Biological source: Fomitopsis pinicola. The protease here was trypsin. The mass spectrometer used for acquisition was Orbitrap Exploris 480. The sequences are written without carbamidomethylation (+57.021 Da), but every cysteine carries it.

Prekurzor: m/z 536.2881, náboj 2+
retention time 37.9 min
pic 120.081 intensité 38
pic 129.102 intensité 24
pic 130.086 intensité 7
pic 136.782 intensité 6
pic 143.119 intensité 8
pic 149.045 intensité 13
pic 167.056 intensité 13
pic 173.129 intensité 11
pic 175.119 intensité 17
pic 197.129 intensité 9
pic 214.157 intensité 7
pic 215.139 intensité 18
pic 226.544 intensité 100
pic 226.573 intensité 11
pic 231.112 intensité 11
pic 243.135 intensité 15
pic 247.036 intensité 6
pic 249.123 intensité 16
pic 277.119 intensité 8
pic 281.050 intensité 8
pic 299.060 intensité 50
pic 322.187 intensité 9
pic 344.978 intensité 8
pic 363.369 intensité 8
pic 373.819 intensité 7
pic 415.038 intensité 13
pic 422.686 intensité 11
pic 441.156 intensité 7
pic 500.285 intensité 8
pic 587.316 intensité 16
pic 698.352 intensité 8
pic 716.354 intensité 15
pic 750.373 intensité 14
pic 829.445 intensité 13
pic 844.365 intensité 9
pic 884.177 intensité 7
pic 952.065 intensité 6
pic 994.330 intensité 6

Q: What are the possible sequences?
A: ELIESPEVR (confident)

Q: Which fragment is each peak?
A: y1 (175.12); a2 (215.14); b2 (243.14); y4 (500.29); y5 (587.32); y6-H2O (698.35); y6 (716.35); y7 (829.45)

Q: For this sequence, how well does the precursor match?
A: Since the calculated m/z is 536.2877, the error works out to +0.8 ppm.

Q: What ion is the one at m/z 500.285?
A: m/z: 500.285 | Ion: y4 | Description: the last 4 residues (PEVR), charge 1+